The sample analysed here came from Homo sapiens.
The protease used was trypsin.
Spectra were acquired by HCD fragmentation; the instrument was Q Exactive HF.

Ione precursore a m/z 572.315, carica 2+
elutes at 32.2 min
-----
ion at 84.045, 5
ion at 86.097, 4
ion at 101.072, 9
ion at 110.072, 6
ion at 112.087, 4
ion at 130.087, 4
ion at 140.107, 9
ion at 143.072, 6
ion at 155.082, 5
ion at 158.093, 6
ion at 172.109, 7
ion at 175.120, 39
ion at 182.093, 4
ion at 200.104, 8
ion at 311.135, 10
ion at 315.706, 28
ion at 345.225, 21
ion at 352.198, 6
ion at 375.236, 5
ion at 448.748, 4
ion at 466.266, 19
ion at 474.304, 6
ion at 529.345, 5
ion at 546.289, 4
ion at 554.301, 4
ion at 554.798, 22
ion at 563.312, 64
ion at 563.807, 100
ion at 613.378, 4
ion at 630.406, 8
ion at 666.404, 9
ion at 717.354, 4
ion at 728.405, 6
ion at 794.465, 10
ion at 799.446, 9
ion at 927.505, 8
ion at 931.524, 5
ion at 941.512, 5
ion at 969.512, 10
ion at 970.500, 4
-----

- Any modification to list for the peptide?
  No reportable modification.

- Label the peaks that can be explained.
  175.12 = y1, 375.24 = y3, 474.30 = y4, 630.41 = y5, 315.71 = y5^2+, 200.10 = b2, 969.51 = b9, 158.09 = y1-17, 613.38 = y5-17, 728.41 = y6-17, 799.45 = y7-17, 927.51 = y8-17, 182.09 = b2-18, 311.14 = b3-17, 101.07 = a1, 172.11 = a2, 941.51 = a9, 563.31 = precursor-18^2+, 563.81 = precursor-17^2+, 84.05 = immonium Q-17, 86.10 = immonium L/I, 112.09 = immonium R-17

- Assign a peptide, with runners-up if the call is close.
  * QAQADRVSLR (99%)

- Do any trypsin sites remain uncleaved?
  Uncut after R6; total 1.

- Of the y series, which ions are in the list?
  y1, y3, y4 and y5.

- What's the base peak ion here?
  You are looking at precursor-17^2+ at m/z 563.807, which corresponds to the whole peptide after loss of ammonia.